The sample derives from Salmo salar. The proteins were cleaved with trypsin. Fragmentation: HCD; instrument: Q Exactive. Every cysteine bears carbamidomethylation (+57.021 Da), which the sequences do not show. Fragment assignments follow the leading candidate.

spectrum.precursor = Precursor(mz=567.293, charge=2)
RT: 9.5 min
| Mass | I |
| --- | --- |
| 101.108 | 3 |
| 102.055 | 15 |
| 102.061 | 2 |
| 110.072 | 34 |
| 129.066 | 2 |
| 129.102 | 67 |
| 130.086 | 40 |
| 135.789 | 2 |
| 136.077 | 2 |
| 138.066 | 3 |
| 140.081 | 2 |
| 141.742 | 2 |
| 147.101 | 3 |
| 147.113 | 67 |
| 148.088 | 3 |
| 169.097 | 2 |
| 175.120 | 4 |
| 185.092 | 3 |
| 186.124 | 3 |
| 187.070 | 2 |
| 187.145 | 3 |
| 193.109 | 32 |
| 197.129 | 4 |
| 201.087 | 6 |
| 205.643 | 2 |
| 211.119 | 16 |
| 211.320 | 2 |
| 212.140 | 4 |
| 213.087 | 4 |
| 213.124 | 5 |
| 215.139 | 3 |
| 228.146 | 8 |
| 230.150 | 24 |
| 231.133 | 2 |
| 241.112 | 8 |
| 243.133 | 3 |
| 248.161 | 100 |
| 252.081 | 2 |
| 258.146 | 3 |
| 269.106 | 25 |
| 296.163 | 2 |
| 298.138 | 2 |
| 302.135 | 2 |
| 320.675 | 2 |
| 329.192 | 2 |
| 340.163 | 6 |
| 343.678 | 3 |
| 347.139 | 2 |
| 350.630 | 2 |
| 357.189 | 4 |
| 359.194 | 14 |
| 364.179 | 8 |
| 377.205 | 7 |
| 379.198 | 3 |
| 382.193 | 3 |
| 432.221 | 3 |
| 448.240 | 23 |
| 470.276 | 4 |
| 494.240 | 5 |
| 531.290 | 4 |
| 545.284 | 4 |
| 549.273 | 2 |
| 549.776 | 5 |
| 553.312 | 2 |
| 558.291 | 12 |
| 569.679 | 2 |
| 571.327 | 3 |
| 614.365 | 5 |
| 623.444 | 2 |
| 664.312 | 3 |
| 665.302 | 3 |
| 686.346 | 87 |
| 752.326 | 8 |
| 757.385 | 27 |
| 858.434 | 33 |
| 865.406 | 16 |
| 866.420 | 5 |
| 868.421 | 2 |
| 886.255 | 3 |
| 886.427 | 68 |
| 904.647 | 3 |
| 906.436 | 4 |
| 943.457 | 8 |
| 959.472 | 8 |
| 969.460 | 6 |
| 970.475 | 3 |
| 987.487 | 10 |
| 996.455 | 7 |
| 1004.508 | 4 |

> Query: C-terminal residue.
Residue: lysine (K).

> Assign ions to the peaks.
[(147.113, "y1"), (248.161, "y2"), (377.205, "y3"), (448.240, "y4"), (664.312, "y6"), (906.436, "y8"), (228.146, "b2"), (357.189, "b3"), (470.276, "b4"), (571.327, "b5"), (686.346, "b6"), (343.678, "b6 2+"), (757.385, "b7"), (379.198, "b7 2+"), (886.427, "b8"), (987.487, "b9"), (494.240, "b9 2+"), (129.102, "y1-H2O"), (130.086, "y1-NH3"), (230.150, "y2-H2O"), (231.133, "y2-NH3"), (359.194, "y3-H2O"), (211.119, "b2-NH3"), (340.163, "b3-NH3"), (553.312, "b5-H2O"), (868.421, "b8-H2O"), (969.460, "b9-H2O"), (329.192, "a3"), (858.434, "a8"), (558.291, "p-H2O 2+"), (187.070, "int DA"), (187.145, "int LT-CO"), (197.129, "int LT-H2O"), (201.087, "int AE"), (215.139, "int LT"), (243.133, "int EL"), (302.135, "int AET"), (101.108, "K immonium"), (102.055, "E immonium")]

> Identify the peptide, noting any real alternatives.
ARELTDAETK
Conf.: confident, 99%
Other possibilities: n/a
Probably co-isolated: HMISGACTEK, charge 2, m/z 567.26; its peaks: b2 269.106, b3 382.193, y7 752.326, y8 865.406, y9 996.455